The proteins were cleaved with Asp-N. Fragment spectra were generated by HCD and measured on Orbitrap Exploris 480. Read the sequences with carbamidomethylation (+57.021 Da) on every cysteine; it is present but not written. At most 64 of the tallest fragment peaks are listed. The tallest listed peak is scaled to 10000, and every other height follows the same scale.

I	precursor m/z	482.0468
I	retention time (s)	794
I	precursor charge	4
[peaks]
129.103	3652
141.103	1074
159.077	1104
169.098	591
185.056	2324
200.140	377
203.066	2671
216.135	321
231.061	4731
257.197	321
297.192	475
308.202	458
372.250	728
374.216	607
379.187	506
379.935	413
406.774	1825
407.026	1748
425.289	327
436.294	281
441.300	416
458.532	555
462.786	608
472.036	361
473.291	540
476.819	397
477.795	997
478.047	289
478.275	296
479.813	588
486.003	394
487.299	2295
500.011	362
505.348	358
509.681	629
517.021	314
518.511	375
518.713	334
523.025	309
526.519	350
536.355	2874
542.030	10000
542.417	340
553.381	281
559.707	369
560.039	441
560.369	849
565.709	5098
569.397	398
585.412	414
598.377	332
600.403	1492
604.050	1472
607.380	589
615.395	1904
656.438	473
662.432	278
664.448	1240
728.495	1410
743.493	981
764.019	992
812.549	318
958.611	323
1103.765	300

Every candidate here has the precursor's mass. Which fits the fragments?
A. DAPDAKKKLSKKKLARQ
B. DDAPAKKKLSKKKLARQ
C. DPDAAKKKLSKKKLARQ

DDAPAKKKLSKKKLARQ (B). Matching the b and y ions to the spectrum gives 17 for A, 21 for B and 17 for C.

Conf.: confident
Fragment matches: 141.103: internal AP-CO | 169.098: internal AP | 200.140: internal AK | 203.066: a_2+ | 216.135: internal SK | 231.061: b_2+ | 257.197: internal KK | 297.192: internal PAK | 308.202: y_5++ | 372.250: y_6++ | 374.216: y_3+ | 406.774: y_14++++ | 407.026: y_14++++ isotope | 425.289: internal PAKK | 436.294: y_7++ | 477.795: prec-NH3++++ | 478.047: prec-NH3++++ isotope | 479.813: y_8++ | 486.003: y_12+++ | 487.299: y_4+ | 509.681: y_13+++ | 536.355: y_9++ | 542.030: y_14+++ | 553.381: internal PAKKK | 565.709: y_15+++ | 598.377: y_5-NH3+ | 600.403: y_10++ | 604.050: y_16+++ | 615.395: y_5+ | 664.448: y_11++ | 728.495: y_12++ | 743.493: y_6+ | 764.019: y_13++ | 812.549: y_14++ | 958.611: y_8+